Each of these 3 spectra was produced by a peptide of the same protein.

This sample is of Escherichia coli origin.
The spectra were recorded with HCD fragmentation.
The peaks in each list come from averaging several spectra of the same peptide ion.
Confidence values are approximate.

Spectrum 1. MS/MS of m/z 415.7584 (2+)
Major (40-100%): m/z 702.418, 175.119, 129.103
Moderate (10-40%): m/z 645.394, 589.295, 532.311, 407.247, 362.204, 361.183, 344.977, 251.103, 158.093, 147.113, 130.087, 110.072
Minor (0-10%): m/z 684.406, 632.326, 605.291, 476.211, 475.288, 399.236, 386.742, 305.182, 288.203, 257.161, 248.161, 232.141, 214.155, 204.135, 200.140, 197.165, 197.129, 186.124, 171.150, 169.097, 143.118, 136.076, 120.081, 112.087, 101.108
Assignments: {"y(1)": 147.113, "y(2)": 248.161, "y(3)": 305.182, "y(4)": 362.204, "y(5)": 475.288, "y(6)": 532.311, "y(7)": 645.394, "y(8)": 702.418, "b(2)": 186.124, "b(8)": 684.406, "y(1)-H2O": 129.103, "y(1)-NH3": 130.087, "b(2)-NH3": 169.097, "a(1)": 101.108, "p-NH3^2": 407.247}
Assignment: KGLGIGGTK
Certainty: near certain

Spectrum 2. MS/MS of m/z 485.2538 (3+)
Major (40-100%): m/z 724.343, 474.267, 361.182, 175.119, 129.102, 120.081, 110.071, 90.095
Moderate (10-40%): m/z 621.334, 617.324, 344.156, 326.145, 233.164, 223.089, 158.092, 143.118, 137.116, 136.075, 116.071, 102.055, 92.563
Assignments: {"y(1)": 175.119, "y(3)": 361.182, "y(4)": 474.267, "y(5)": 621.334, "y(6)": 724.343, "b(2)^2": 129.102, "b(6)": 617.324, "y(1)-NH3": 158.092, "y(3)-NH3": 344.156, "E immonium": 102.055, "F immonium": 120.081}
Assignment: KKDSTGICFIGER
Certainty: near certain

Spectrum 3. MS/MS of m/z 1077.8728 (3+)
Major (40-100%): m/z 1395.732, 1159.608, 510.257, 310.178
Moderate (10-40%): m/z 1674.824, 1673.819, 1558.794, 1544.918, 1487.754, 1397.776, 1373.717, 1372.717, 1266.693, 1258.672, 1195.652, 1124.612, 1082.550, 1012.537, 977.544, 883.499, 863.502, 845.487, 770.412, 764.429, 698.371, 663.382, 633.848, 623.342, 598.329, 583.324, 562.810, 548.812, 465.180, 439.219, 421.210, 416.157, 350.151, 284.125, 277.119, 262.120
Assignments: {"y(2)": 310.178, "y(3)": 439.219, "y(4)": 510.257, "y(5)": 623.342, "y(6)": 770.412, "y(7)": 883.499, "y(8)": 1012.537, "y(9)": 1159.608, "y(10)": 1258.672, "y(11)": 1372.717, "y(12)": 1487.754, "y(13)": 1673.819, "b(6)": 663.382, "b(7)": 764.429, "b(8)": 863.502, "b(9)": 977.544, "b(10)": 1124.612, "b(10)^2": 562.810, "b(11)": 1195.652, "b(11)^2": 598.329, "b(12)": 1266.693, "b(12)^2": 633.848, "b(13)": 1395.732, "b(13)^2": 698.371, "b(14)": 1558.794, "y(3)-H2O": 421.210, "b(8)-H2O": 845.487, "NF internal": 262.120, "FE internal": 277.119, "YW internal": 350.151, "WDN internal": 416.157, "YWD internal": 465.180, "y(11)+i": 1373.717, "y(13)+i": 1674.824}
Assignment: LGIELHTVNFAAEYWDNVFELFLAEYK
Certainty: near certain

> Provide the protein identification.
tRNA-specific 2-thiouridylase MnmA (mnmA, P25745).

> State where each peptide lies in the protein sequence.
LGIELHTVNFAAEYWDNVFELFLAEYK (65-91), KKDSTGICFIGER (192-204), KGLGIGGTK (244-252).

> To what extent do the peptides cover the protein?
Residue count: 49 covered of 368 total (13%).